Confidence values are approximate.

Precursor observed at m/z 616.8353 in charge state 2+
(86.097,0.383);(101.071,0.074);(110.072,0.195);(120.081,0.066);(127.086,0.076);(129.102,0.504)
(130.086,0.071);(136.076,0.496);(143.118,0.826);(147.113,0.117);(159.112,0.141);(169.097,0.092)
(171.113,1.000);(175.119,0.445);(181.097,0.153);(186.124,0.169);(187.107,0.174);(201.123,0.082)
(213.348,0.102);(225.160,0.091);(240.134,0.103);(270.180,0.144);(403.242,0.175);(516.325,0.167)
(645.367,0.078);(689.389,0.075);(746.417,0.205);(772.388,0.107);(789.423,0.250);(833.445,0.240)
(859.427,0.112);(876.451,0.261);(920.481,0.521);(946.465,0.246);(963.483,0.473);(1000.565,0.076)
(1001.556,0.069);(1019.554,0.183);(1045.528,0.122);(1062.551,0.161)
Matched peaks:
  175.119 y1+ +R
  403.242 y3+ +GK[Carbamyl]
  516.325 y4+ +L
  645.367 y5+ +E
  789.423 y7+ +GS
  876.451 y8+ +S
  963.483 y9+ +S
  1062.551 y10+ +V
  171.113 b2+ +AV
  270.180 b3+ +V
  772.388 y7-NH3+
  859.427 y8-NH3+
  946.465 y9-NH3+
  1045.528 y10-NH3+
  143.118 a2+
  159.112 int VS-CO
  169.097 int VS-H2O
  187.107 int VS
  86.097 imm. L/I
Putative IDs:
1. AVVSSGSELGK[Carbamyl]R (0.90)
PTMs: carbamylation on K11; Formula: C50H89N17O19; Calculated mass: 1231.6521 Da; Precursor error: +3.2 ppm; Explained intensity: 59%; Cleavages seen: 8 of 11; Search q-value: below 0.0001; Order taken from the database: A1-V2, G6-S7, G10-K11

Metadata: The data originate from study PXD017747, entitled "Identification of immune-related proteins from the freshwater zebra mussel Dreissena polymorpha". The sample analysed here came from Dreissena polymorpha. The peptides result from digestion with trypsin. Recorded on Q Exactive HF.